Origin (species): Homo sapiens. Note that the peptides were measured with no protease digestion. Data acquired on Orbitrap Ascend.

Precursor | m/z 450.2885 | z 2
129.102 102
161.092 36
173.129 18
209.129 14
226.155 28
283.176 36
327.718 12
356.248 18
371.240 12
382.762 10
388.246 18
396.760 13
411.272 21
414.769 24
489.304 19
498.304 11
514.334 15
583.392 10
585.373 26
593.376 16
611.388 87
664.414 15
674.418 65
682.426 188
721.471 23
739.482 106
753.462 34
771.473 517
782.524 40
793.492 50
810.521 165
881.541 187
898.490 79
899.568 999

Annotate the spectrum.
161.092  y2
489.304  y5
674.418  y7
771.473  y8
226.155  b2
283.176  b3
411.272  b4
739.482  b7
810.521  b8
753.462  y8-18
209.129  b2-17
721.471  b7-18
793.492  b8-17
396.760  b8-18^2
782.524  a8
899.568  parent
498.304  int PGKKS
611.388  int PGKKSI

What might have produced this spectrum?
{"KPGKKSIAA": "99%"}

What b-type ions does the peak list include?
b2, b3, b4, b7 and b8.

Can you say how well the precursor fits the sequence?
Expected m/z 450.2873; deviation +2.7 ppm.